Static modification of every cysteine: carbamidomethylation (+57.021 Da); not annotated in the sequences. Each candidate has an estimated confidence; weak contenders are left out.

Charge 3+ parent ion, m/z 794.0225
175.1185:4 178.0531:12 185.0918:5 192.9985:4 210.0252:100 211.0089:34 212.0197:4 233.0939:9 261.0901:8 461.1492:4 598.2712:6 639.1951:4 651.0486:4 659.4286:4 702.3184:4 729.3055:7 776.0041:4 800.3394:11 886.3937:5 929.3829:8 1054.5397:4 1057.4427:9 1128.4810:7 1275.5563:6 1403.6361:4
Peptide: EMMSIQEKQFAQEAMYMER 0.99
PTMs: none
Molecular formula: C100H158N26O33S4
Monoisotopic mass: 2379.0367 Da
Mass error: +3.7 ppm
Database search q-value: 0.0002
Precursor neutral mass: 2379.046 Da
Residues whose order the peaks leave open: E1-M2, M3-K8, Y16-E18
Peak identities: 800.34 -> y6; 233.09 -> a2; 1057.44 -> y8; 261.09 -> b2; 929.38 -> y7; 1128.48 -> y9; 729.31 -> y5; 1275.56 -> y10; 598.27 -> y4; 886.39 -> y14-NH3^2; 461.15 -> b4-H2O; 702.32 -> y11^2; 175.12 -> y1

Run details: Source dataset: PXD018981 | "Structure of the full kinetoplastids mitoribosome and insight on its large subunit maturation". The study covers Leishmania tarentolae and Trypanosoma cruzi cruzi. Proteins were proteolysed with trypsin. The experiment used Q Exactive as its mass spectrometer.